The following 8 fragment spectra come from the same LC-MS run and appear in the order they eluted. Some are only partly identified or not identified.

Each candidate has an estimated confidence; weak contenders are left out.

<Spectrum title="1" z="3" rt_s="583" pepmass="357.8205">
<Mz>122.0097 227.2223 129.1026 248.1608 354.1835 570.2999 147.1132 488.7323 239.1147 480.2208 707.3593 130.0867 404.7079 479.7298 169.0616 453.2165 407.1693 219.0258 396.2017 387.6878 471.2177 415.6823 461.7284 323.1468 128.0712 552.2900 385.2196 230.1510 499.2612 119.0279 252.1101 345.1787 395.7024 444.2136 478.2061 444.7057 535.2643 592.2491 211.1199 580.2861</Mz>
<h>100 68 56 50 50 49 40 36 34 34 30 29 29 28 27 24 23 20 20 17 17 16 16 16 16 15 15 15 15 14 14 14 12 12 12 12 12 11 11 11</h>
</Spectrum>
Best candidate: C[+45.9877]NTHANHTK
Confidence: 90%
Also possible: n/a
Assigned peaks:
147.1132  y1 +K
248.1608  y2 +T
385.2196  y3 +H
499.2612  y4 +N
570.2999  y5 +A
707.3593  y6 +H
354.1835  y6 2+
404.7079  y7 2+ +T
461.7284  y8 2+ +N
129.1026  y1-H2O
130.0867  y1-NH3
230.1510  y2-H2O
552.2900  y5-H2O
345.1787  y6-H2O 2+
395.7024  y7-H2O 2+
453.2165  y8-NH3 2+
122.0097  a1
211.1199  int. TH-CO
239.1147  int. TH
252.1101  int. NH
323.1468  int. HAN

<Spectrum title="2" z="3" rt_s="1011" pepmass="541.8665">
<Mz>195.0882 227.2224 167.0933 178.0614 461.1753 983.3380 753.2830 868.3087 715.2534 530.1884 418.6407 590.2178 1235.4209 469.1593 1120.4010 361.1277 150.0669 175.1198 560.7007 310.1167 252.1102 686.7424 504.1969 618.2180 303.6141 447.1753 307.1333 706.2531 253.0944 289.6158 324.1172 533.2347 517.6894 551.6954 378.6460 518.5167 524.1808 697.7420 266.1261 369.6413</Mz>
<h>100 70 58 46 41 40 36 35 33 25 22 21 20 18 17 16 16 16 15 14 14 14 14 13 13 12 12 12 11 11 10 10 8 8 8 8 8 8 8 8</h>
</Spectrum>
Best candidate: GHGHDHDDYEHC[+45.9877]R
Confidence: 90%
Also possible: n/a
Assigned peaks:
175.1198  y1 +R
324.1172  y2 +C[+45.9877]
461.1753  y3 +H
590.2178  y4 +E
753.2830  y5 +Y
868.3087  y6 +D
983.3380  y7 +D
1120.4010  y8 +H
560.7007  y8 2+
1235.4209  y9 +D
618.2180  y9 2+
686.7424  y10 2+ +H
715.2534  y11 2+ +G
195.0882  b2 +GH
252.1102  b3 +G
504.1969  b5 +HD
378.6460  b7 2+ +HD
517.6894  b9 2+ +DY
551.6954  y8-H2O 2+
706.2531  y11-H2O 2+
369.6413  b7-H2O 2+
167.0933  a2
253.0944  int. HD
310.1167  int. GHD
447.1753  int. HGHD

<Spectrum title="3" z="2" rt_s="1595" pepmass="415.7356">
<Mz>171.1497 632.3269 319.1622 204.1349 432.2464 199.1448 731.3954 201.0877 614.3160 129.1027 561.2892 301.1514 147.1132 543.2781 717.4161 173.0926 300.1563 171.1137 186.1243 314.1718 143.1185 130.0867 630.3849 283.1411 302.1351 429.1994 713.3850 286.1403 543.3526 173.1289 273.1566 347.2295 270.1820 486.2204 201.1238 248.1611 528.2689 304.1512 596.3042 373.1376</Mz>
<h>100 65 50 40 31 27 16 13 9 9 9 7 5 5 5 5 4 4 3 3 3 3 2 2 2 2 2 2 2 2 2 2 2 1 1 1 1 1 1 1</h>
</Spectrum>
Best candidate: VVAELN[Deamidated]GK
Confidence: 99%
Also possible: n/a
Assigned peaks:
147.1132  y1 +K
204.1349  y2 +G
319.1622  y3 +N[Deamidated]
432.2464  y4 +L
561.2892  y5 +E
632.3269  y6 +A
731.3954  y7 +V
199.1448  b2 +VV
270.1820  b3 +A
129.1027  y1-H2O
130.0867  y1-NH3
186.1243  y2-H2O
301.1514  y3-H2O
302.1351  y3-NH3
543.2781  y5-H2O
614.3160  y6-H2O
713.3850  y7-H2O
171.1497  a2
143.1185  int. VA-CO
171.1137  int. VA
173.0926  int. AE-CO
201.0877  int. AE
286.1403  int. LN[Deamidated]G
300.1563  int. VAE
314.1718  int. AEL
429.1994  int. AELN[Deamidated]

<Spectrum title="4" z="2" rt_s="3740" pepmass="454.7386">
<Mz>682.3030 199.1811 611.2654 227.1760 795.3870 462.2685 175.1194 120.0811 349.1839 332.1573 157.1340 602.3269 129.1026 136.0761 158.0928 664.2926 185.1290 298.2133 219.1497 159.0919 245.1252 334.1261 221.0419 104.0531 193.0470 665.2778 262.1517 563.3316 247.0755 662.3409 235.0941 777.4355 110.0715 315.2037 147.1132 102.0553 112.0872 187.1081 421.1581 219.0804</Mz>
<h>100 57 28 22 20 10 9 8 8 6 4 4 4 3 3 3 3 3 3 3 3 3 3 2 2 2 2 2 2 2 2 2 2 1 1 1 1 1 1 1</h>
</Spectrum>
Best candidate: LLAC[+45.9877]ISSR
Confidence: 90%
Also possible: n/a
Assigned peaks:
175.1194  y1 +R
262.1517  y2 +S
349.1839  y3 +S
462.2685  y4 +I
611.2654  y5 +C[+45.9877]
682.3030  y6 +A
795.3870  y7 +L
227.1760  b2 +LL
298.2133  b3 +A
158.0928  y1-NH3
245.1252  y2-NH3
332.1573  y3-NH3
664.2926  y6-H2O
665.2778  y6-NH3
199.1811  a2
157.1340  int. LA-CO
185.1290  int. LA
193.0470  int. AC[+45.9877]-CO
221.0419  int. AC[+45.9877]
334.1261  int. LAC[+45.9877]
421.1581  int. AC[+45.9877]IS
112.0872  Imm-R-NH3

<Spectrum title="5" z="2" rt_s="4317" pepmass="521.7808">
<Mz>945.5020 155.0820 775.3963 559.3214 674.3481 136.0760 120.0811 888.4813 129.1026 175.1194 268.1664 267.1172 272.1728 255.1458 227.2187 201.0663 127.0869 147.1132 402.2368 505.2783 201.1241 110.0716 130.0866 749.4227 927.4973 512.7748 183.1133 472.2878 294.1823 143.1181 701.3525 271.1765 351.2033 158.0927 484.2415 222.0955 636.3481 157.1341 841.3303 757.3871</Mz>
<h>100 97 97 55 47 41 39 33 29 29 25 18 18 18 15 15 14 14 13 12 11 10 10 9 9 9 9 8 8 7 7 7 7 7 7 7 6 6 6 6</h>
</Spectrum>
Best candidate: PGLTDSTVPR
Confidence: 99%
Also possible: n/a
Assigned peaks:
175.1194  y1 +R
272.1728  y2 +P
472.2878  y4 +TV
559.3214  y5 +S
674.3481  y6 +D
775.3963  y7 +T
888.4813  y8 +L
945.5020  y9 +G
155.0820  b2 +PG
268.1664  b3 +L
484.2415  b5 +TD
158.0927  y1-NH3
255.1458  y2-NH3
757.3871  y7-H2O
927.4973  y9-H2O
351.2033  b4-H2O
127.0869  a2
512.7748  precursor-H2O 2+
183.1133  int. TV-H2O
201.1241  int. TV

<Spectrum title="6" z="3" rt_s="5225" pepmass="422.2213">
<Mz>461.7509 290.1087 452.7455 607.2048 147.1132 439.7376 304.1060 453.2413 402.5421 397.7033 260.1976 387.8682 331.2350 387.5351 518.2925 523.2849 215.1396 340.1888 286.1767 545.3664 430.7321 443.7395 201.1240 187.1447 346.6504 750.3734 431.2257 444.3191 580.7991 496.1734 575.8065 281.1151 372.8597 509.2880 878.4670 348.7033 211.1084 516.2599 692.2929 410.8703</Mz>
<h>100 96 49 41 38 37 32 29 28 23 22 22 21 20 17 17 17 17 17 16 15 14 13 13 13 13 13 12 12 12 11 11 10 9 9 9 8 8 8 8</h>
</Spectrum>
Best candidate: NDIPEITLALK and a calcium ion in place of two protons (+37.947 Da), position not fixed by the fragments
Confidence: 90%
Also possible: n/a
Assigned peaks:
147.1132  y1 +K
260.1976  y2 +L
331.2350  y3 +A
444.3191  y4 +L
545.3664  y5 +T
461.7509  y8 2+ +PE[Cation:Ca]I
518.2925  y9 2+ +I
575.8065  y10 2+ +D
607.2048  b5
452.7455  y8-H2O 2+
453.2413  y8-NH3 2+
509.2880  y9-H2O 2+
187.1447  int. IT-CO
215.1396  int. IT
286.1767  int. TLA

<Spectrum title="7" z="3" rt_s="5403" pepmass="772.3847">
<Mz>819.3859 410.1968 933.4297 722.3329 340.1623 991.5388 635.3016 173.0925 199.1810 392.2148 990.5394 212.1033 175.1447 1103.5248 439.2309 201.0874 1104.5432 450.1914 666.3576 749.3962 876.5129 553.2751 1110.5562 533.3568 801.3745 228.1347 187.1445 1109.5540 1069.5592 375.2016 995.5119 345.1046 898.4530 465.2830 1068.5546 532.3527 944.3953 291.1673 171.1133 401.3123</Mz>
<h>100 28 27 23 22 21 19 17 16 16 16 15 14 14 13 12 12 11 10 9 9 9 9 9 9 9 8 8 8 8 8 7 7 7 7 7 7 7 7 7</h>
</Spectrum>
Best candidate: AEPNQVNLTMLGLNPSGGETGSK with an M+1 precursor
Confidence: 90%
Also possible: n/a
Assigned peaks:
291.1673  y3 +GSK
392.2148  y4 +T
635.3016  y7 +GGE
722.3329  y8 +S
819.3859  y9 +P
410.1968  y9 2+
933.4297  y10 +N
1103.5248  y12 +GL
201.0874  b2 +AE
801.3745  y9-H2O
173.0925  a2
171.1133  int. LG
212.1033  int. PN
228.1347  int. QV
340.1623  int. PNQ
439.2309  int. PNQV
553.2751  int. PNQVN
666.3576  int. PNQVNL

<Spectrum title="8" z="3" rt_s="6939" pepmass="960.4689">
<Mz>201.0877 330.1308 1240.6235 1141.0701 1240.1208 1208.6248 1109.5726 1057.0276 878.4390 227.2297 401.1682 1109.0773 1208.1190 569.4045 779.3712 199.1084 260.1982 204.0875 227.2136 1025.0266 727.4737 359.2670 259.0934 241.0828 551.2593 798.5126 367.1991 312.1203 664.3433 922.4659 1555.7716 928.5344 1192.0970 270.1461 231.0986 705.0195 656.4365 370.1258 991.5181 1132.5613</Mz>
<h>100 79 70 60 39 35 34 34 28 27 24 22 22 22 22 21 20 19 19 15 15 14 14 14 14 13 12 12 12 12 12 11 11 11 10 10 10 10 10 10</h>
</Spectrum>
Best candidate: AEEAPTPAPVC[Methylthio]LVEETTM[Oxidation]QAASPIVLK, carrying a sodium ion in place of a proton (+21.982 Da) at an undetermined site
Confidence: 40%
Also possible: n/a
Assigned peaks:
260.1982  y2 +LK
359.2670  y3 +V
569.4045  y5 +PI
656.4365  y6 +S
727.4737  y7 +A
798.5126  y8 +A
1555.7716  y14
1057.0276  y19 2+
1141.0701  y21 2+ +PA
1240.1208  y23 2+ +PT
201.0877  b2 +AE
330.1308  b3 +E
401.1682  b4 +A
1025.0266  y19-CH4SO 2+
1109.0773  y21-CH4SO 2+
1132.5613  y21-NH3 2+
1208.1190  y23-CH4SO 2+
312.1203  b3-H2O
199.1084  int. PT
231.0986  int. ET
241.0828  int. EE-H2O
259.0934  int. EE
270.1461  int. APT
367.1991  int. APTP
1109.5726  y21-CH4SO 2+ M+1
1208.6248  y23-CH4SO 2+ M+1
1240.6235  y23 2+ M+1

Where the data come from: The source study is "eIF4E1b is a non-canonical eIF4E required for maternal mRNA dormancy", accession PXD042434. Taxonomy: Danio rerio. The study asks how the germline-specific cap-binding protein eIF4E1b stores and represses maternal mRNAs in zebrafish. Interaction partners were identified by anti-GFP immunoprecipitation with mass spectrometry from oocytes and embryos expressing GFP-tagged eIF4E1b or eIF4E1c, with wild-type lysates as bead controls. TMT proteomics of embryo stages and proteomics of mutant gonads were also performed. The sample was digested using trypsin. The peptide ions were fragmented by HCD.